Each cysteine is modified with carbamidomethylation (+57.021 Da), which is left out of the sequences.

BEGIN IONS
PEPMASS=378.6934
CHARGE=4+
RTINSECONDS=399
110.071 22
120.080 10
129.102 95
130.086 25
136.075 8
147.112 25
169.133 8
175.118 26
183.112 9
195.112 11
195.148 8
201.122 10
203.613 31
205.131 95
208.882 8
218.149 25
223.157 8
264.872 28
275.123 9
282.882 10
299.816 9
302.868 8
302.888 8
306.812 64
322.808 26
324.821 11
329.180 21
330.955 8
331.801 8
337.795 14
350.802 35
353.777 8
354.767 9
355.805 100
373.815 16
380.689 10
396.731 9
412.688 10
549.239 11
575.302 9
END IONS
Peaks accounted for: H immonium (110.071), y1-H2O (129.102), y1-NH3 (130.086), y1 (147.112), y2-NH3 (201.122), y2 (218.149), b5++ (275.123), y3-H2O (329.180), b7++ (412.688), b5 (549.239), y5 (575.302)
Potential peptides: {"(pyro)-QKGHDM(ox)KIEVEAK": 0.90}
Mods: cyclisation to pyroglutamate on the N-terminus and oxidation on M6
Molecular formula: C64H106N18O22S
Explained intensity: 30%
Cleavages seen: 5 of 12
Protein match: Pregnancy zone protein (Pzp, Q61838)
Protein positions: 312-324
Measured neutral mass: 1510.744 Da

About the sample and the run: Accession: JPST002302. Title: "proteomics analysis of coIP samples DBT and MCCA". The sample was obtained from Mus musculus. Conditions of this sample: treatment: anti-MCCA antibody pull-down. Enzyme used for proteolysis: trypsin. MS2 spectra: HCD, acquired on Q Exactive.